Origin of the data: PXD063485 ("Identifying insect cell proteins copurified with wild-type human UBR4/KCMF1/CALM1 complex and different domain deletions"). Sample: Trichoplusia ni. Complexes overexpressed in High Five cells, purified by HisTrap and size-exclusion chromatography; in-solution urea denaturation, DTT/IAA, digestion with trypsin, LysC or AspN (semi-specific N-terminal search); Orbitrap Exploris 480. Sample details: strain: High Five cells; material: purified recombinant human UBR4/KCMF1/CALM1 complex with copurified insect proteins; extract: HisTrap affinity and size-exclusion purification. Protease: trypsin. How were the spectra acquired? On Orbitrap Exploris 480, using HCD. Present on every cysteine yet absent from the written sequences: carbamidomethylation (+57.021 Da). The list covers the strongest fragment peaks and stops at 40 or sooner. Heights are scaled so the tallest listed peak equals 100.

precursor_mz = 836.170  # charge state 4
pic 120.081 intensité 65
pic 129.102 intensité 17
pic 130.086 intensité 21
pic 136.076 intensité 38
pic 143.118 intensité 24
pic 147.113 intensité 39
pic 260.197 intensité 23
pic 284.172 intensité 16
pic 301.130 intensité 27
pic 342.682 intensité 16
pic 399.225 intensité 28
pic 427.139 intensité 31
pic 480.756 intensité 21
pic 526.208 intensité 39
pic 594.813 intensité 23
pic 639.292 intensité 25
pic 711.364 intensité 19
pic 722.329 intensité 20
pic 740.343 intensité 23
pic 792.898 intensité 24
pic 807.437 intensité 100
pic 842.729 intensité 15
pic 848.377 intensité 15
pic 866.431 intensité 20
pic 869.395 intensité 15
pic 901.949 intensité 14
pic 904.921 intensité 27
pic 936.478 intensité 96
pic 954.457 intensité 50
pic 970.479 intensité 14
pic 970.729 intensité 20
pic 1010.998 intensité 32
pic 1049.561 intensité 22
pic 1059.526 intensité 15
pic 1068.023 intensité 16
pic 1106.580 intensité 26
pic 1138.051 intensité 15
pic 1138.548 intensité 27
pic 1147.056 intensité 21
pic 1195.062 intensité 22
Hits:
#1 ECHVLTFNSGGAVADHLVLNTGLEGNNYVIK	0.98
Modifications: only the fixed ones
Monoisotopic mass: 3340.6510 Da
Share of listed intensity explained: 70%
Bonds covered: 15 of 30
Protein: Protein purity of essence (LOC113494523, A0A7E5VK81)
Location: 2039-2069
Precursor neutral mass: 3340.651 Da
Residues whose order the peaks leave open: E1-H3, F7-H16, G25-V29
Peak assignments: 120.08 (imm. F) | 129.10 (y(1)-18) | 130.09 (y(1)-17) | 136.08 (imm. Y) | 147.11 (y(1)) | 260.20 (y(2)) | 427.14 (b(3)) | 526.21 (b(4)) | 639.29 (b(5)) | 740.34 (b(6)) | 807.44 (y(7)) | 848.38 (b(16)^2+) | 869.40 (b(7)-18) | 904.92 (b(17)^2+) | 936.48 (y(8)) | 954.46 (b(18)^2+) | 1011.00 (b(19)^2+) | 1049.56 (y(9)) | 1068.02 (b(20)^2+) | 1106.58 (y(10)) | 1138.05 (b(22)-18^2+) | 1138.55 (b(22)-17^2+) | 1147.06 (b(22)^2+)